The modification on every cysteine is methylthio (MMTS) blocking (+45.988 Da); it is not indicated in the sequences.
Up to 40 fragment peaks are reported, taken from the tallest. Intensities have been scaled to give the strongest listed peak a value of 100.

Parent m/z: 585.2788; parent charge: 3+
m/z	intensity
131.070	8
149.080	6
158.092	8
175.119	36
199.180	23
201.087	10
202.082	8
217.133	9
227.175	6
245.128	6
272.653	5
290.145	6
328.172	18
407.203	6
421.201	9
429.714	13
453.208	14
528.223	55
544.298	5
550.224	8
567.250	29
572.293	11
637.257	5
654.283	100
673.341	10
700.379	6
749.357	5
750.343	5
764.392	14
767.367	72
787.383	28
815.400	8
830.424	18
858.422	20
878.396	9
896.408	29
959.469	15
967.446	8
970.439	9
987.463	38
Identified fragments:
y1: 175.119
y2: 290.145
y3: 453.208
y4: 567.250
y5: 654.283
y6: 767.367
y7: 896.408
y8: 967.446
b3: 328.172
b5: 572.293
b6: 673.341
b7: 787.383
b8: 858.422
b8 2+: 429.714
b9: 987.463
y1-NH3: 158.092
y4-NH3: 550.224
y5-NH3: 637.257
y6-H2O: 749.357
y6-NH3: 750.343
y7-H2O: 878.396
b8-NH3 2+: 421.201
b9-NH3: 970.439
a5: 544.298
a8: 830.424
a9: 959.469
int. AE: 201.087
int. SN: 202.082
int. PF-CO: 217.133
int. PF: 245.128
Match: GNRPFTNAELSNYDR
Confidence in the match: 99%
Chemical formula: C74H112N24O26
Monoisotopic mass: 1752.8180 Da
Error: -1.9 ppm
Explained intensity: 80%
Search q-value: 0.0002
Termini: one end was not made by the enzyme
Order not fixed by the main ion series: G1-R3, P4-F5

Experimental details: Organism: Marchantia polymorpha. The protein sample was treated with trypsin for digestion. The measurements used Orbitrap Exploris 480 as the mass spectrometer and HCD for fragmentation.